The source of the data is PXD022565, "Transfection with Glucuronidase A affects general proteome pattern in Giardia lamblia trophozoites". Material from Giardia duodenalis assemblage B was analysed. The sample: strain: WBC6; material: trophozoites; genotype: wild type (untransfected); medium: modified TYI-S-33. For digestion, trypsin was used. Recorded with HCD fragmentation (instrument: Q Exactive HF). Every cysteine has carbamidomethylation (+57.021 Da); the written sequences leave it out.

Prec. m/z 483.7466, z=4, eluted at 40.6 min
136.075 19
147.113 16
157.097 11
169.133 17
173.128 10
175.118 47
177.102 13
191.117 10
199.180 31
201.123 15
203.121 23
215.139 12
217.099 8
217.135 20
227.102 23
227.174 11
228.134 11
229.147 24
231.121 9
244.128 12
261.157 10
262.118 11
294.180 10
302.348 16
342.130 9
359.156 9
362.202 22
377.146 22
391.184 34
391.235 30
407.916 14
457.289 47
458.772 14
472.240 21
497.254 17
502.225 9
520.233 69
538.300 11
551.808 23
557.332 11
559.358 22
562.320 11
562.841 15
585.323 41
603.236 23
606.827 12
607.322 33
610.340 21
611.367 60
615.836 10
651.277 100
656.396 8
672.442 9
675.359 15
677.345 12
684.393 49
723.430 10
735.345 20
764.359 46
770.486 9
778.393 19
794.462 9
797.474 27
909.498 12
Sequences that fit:
1. FNDPEVQADLKHFPFK | 0.99
Modifications: none; Molecular formula: C91H130N22O25; Theoretical neutral mass: 1930.9577 Da; Precursor mass error: -0.2 ppm; Bond coverage: 11 of 15; Protein: Cytosolic HSP70 (QR46_4664, A0A132NNL3); Location: 99-114; Measured neutral mass: 1930.957 Da; Order not shown by the fragments: F1-N2, P4-E5, A8-D9, L10-K11
Assigned peaks:
136.075 19 n/a
147.113 16 y1+
157.097 11 n/a
169.133 17 n/a
173.128 10 n/a
175.118 47 n/a
177.102 13 n/a
191.117 10 n/a
199.180 31 n/a
201.123 15 n/a
203.121 23 n/a
215.139 12 n/a
217.099 8 n/a
217.135 20 n/a
227.102 23 n/a
227.174 11 n/a
228.134 11 n/a
229.147 24 n/a
231.121 9 n/a
244.128 12 n/a
261.157 10 n/a
262.118 11 b2+
294.180 10 y2+
302.348 16 n/a
342.130 9 n/a
359.156 9 n/a
362.202 22 n/a
377.146 22 b3+
391.184 34 n/a
391.235 30 y3+
407.916 14 n/a
457.289 47 n/a
458.772 14 y7++
472.240 21 n/a
497.254 17 n/a
502.225 9 n/a
520.233 69 n/a
538.300 11 y4+
551.808 23 y9++
557.332 11 n/a
559.358 22 n/a
562.320 11 n/a
562.841 15 n/a
585.323 41 n/a
603.236 23 b5+
606.827 12 y10-H2O++
607.322 33 y10-NH3++
610.340 21 n/a
611.367 60 n/a
615.836 10 y10++
651.277 100 n/a
656.396 8 n/a
672.442 9 n/a
675.359 15 y5+
677.345 12 n/a
684.393 49 n/a
723.430 10 n/a
735.345 20 n/a
764.359 46 n/a
770.486 9 n/a
778.393 19 n/a
794.462 9 n/a
797.474 27 n/a
909.498 12 n/a
Probable co-eluting peptide: KDDILVLMESER/3 at m/z 483.25, with y1+ 175.118, b2+ 244.128, b3+ 359.156, b4+ 472.240, y4+ 520.233, b5+ 585.323, y5+ 651.277, b6+ 684.393, y6+ 764.359, b7+ 797.474